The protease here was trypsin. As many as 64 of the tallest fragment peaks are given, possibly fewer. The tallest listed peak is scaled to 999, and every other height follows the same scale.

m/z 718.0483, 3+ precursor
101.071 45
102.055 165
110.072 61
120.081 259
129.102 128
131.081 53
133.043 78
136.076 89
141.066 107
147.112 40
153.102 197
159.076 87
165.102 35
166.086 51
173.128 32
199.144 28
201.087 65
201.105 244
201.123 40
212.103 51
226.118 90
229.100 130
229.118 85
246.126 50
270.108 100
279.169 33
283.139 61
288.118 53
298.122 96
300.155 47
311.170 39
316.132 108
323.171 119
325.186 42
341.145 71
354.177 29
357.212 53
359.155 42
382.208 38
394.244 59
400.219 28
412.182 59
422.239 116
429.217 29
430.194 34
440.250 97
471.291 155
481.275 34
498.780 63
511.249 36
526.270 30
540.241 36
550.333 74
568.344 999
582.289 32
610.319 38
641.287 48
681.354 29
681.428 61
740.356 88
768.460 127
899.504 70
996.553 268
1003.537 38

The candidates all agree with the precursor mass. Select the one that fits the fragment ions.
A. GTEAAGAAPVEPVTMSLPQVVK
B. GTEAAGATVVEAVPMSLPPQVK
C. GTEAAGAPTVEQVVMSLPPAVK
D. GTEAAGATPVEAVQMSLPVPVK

Candidate B: GTEAAGATVVEAVPMSLPPQVK. b and y ions with a match: 6 for A, 12 for B, 5 for C and 5 for D.

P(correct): 0.99
Fragment ions: 568.344 y5 | 996.553 y9 | 201.105 int PM-CO | 102.055 Imm-E | 471.291 y4 | 229.100 int PM | 129.102 y1-H2O | 768.460 y7 | 323.171 int PPQ | 422.239 int PPQV | 316.132 int PMS | 141.066 b2-H2O | 270.108 b3-H2O | 298.122 int PMS-H2O | 226.118 int PQ | 740.356 b9-H2O | 159.076 b2 | 229.118 int VE | 341.145 b4-H2O | 899.504 y8 | 201.087 int EA | 498.780 y9++ | 681.428 y6 | 412.182 b5-H2O | 131.081 a2 | 288.118 b3 | 357.212 y3-NH3 | 641.287 b8-H2O | 300.155 int VEA | 101.071 Imm-Q | 359.155 b4 | 325.186 int PQV | 201.123 int TV | 147.112 y1 | 540.241 b7-H2O | 430.194 b5 | 173.128 int TV-CO | 526.270 int PMSLP | 429.217 int PMSL | 199.144 int VV